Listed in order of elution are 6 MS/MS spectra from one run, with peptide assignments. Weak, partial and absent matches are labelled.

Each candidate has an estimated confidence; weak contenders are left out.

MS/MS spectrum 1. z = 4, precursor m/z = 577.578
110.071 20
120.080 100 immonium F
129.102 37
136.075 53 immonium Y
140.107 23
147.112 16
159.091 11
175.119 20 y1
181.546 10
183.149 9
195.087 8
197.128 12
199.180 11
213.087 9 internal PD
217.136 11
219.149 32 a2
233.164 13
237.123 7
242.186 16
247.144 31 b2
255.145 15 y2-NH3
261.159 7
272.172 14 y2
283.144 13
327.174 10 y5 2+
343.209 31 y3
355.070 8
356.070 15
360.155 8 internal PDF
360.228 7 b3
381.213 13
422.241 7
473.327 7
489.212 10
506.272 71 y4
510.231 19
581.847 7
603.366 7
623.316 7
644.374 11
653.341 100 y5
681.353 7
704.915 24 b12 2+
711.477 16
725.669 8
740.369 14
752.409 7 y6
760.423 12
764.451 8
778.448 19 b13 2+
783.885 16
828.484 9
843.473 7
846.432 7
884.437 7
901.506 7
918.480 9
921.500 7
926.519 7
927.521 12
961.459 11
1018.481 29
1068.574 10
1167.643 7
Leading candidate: FVIK[+56.0262]PIDKKAPDFVFYAPR
Assignment confidence: 0.35
Alternative assignments: FVIKPIDKK[+56.0262]APDFVFYAPR (0.30); FVIKPIDK[+56.0262]KAPDFVFYAPR (0.25); other (0.10)
The site of the modification is ambiguous.

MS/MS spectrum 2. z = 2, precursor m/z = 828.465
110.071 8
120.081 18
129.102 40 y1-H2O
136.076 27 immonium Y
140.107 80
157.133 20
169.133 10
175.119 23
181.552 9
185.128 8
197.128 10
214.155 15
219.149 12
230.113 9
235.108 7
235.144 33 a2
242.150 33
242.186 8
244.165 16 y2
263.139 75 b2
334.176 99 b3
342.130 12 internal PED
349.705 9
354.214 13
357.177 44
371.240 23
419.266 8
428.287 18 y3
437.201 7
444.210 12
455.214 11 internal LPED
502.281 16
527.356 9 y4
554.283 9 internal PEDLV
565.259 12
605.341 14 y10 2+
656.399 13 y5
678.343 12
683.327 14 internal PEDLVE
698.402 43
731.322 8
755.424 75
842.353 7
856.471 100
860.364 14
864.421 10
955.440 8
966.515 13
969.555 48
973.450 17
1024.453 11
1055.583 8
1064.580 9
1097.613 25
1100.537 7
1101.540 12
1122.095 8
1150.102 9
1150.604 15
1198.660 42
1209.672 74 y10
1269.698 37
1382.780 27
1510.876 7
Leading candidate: VYALPEDLVEVK[+56.0262]PK
Assignment confidence: 0.90
Alternative assignments: nothing close

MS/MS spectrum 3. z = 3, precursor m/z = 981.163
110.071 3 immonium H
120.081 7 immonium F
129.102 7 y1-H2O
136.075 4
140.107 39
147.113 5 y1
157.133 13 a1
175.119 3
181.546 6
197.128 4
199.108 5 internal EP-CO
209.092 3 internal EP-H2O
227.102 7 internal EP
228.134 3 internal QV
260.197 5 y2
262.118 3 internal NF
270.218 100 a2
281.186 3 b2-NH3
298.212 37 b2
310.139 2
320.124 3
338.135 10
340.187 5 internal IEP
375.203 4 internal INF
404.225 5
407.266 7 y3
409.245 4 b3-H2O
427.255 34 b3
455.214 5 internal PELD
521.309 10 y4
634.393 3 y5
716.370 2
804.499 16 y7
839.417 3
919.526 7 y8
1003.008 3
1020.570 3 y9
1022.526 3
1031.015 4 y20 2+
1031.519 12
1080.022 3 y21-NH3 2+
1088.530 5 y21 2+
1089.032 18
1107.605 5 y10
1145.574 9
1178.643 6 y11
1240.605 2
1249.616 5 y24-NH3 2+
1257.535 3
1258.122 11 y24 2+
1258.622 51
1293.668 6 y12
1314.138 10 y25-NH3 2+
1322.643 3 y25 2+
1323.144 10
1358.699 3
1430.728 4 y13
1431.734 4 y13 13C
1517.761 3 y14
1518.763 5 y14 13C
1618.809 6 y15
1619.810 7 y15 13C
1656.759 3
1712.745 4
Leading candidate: K[+56.0262]IEPELDGSAQVTSHDASTN[+0.9840]GLINFIK
Assignment confidence: 0.40
Alternative assignments: other (0.60)

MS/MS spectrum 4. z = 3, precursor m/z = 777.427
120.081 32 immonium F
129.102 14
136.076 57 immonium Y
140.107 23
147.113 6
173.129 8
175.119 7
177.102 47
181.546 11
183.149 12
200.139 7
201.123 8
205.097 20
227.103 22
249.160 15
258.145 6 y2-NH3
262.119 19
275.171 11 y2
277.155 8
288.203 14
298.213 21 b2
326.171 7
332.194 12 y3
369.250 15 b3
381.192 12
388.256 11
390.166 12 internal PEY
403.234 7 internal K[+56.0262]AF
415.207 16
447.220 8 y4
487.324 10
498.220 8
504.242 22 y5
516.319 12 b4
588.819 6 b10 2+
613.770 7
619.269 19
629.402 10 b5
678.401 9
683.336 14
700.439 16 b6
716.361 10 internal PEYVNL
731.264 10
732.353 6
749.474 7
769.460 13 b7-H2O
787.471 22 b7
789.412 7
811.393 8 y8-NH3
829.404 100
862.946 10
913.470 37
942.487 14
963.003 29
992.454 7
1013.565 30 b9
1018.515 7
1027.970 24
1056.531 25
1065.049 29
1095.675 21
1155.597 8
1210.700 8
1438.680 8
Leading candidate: LK[+56.0262]AFLASPEYVNLPINGN[+0.9840]GKQ
Assignment confidence: 0.90
Alternative assignments: nothing close

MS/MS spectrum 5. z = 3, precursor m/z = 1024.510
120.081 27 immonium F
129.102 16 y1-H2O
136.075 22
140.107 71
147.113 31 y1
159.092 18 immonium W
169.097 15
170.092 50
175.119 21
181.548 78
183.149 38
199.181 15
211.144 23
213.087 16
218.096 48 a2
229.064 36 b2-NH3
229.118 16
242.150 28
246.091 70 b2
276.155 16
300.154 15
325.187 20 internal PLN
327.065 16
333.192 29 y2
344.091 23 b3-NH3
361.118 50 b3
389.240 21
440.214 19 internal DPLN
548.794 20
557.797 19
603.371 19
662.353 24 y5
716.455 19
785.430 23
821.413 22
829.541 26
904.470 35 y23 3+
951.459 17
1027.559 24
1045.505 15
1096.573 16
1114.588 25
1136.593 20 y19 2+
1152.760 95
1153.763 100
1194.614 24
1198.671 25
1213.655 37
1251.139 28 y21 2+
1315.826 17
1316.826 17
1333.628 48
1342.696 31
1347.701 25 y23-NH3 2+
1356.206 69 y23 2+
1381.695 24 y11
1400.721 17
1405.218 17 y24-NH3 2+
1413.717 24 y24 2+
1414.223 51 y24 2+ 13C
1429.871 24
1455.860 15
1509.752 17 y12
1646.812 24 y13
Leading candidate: NMDPLNDNIATLLHQSSDK[+56.0262]FVSELWK
Assignment confidence: 0.30
Alternative assignments: other (0.70)

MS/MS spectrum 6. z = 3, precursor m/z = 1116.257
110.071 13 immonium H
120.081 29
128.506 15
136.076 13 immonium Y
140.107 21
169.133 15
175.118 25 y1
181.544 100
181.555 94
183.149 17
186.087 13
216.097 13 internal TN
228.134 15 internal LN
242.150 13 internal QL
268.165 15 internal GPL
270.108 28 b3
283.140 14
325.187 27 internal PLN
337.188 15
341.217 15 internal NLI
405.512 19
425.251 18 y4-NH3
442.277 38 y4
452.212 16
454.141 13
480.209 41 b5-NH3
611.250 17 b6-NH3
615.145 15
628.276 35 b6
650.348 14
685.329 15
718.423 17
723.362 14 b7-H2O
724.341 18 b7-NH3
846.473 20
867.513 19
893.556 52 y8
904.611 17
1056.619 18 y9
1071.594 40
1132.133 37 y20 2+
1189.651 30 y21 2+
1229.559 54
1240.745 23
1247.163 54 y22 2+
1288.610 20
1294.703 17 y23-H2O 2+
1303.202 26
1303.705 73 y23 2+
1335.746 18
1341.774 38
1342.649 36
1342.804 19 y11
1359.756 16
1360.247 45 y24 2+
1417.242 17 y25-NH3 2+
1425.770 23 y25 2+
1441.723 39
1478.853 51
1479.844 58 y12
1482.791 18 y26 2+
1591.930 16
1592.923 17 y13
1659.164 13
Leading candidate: DGPLNMILDDGGDLTNLIHTK[+57.0215]YPQLLPGIR
Assignment confidence: 0.70
Alternative assignments: other (0.30)

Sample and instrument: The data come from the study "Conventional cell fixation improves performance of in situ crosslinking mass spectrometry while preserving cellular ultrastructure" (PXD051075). The study's record names Escherichia coli and Homo sapiens. The study tests whether pre-fixing cells with 4% formaldehyde, optionally followed by Triton X-100 permeabilization, preserves cell structure and improves in situ protein labeling and crosslinking for crosslinking mass spectrometry. These runs are monovalent NHS-ester labeling experiments in A549 lung carcinoma cells, comparing live cells with formaldehyde-fixed and fixed plus permeabilized cells, to measure the percent of the proteome labeled. Conditions of this sample: strain: A549; material: cells; treatment: no fixation; dose: 1 mM labeling reagent; time: 30 min labeling; medium: Ham's F-12K with 10% FBS. Proteolysis was carried out with trypsin. Acquired on Orbitrap Eclipse with HCD.